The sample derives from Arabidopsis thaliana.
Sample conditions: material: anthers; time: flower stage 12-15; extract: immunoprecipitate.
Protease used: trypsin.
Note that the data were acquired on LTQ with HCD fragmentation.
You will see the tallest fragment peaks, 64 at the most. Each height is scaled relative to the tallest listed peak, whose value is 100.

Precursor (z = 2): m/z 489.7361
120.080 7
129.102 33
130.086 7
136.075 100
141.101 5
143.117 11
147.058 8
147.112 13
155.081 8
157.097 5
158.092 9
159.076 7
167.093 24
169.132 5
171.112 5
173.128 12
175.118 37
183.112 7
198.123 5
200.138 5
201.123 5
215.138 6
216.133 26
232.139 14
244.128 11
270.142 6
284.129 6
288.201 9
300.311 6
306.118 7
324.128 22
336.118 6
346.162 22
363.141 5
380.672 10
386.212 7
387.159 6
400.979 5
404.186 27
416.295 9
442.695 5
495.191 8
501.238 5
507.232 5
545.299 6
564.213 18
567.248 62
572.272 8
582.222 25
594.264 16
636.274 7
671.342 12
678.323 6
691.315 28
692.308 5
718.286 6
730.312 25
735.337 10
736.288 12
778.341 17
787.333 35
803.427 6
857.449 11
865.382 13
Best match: LSSPSC[Propionamide]TGR
Posterior probability: 0.70
Not ruled out: none of these, 0.30
Explained peaks:
  175.12 y1
  232.14 y2
  507.23 y4
  594.26 y5
  691.32 y6
  346.16 y6++
  778.34 y7
  865.38 y8
  201.12 b2
  158.09 y1-NH3
  380.67 y7-H2O++
  183.11 b2-H2O
  270.14 b3-H2O
  173.13 a2